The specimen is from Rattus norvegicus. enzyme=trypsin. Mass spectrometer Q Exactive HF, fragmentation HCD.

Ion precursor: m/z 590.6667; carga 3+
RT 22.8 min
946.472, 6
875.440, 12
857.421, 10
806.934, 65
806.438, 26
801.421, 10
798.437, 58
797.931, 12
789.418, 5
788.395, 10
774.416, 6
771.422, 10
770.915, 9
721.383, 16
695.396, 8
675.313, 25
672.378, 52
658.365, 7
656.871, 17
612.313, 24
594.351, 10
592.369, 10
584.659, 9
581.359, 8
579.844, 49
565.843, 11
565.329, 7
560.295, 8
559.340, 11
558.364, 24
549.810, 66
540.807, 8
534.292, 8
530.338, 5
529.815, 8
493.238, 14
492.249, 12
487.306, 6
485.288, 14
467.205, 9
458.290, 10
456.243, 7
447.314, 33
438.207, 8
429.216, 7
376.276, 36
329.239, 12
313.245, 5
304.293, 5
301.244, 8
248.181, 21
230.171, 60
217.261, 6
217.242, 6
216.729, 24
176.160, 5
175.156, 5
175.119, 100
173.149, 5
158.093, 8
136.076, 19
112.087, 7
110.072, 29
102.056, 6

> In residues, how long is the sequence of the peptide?
It has 12 residues.

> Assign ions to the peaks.
175.119	y1
549.810	y8²⁺
230.171	tag ion
798.437	b11²⁺
672.378	b4
579.844	b6²⁺
612.313	y6
721.383	y11²⁺
485.288	y7²⁺
329.239	b1
801.421	b5
584.659	precursor-H2O³⁺
540.807	y8-H2O²⁺
301.244	a1
158.093	y1-NH3
112.087	imm(R-NH3)
102.056	imm(E)
487.306	EK(tmt) internal

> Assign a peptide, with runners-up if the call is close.
(tmt)-VEVDEK(tmt)PGPADR (prob. 0.99)
Likely co-fragmented peptide: (tmt)-NSEDLSAETM(ox)AK(tmt) [z=3] - y1 376.276, y2 447.314, y3 594.351, b4 675.313, y4 695.396, b5 788.395, b7 946.472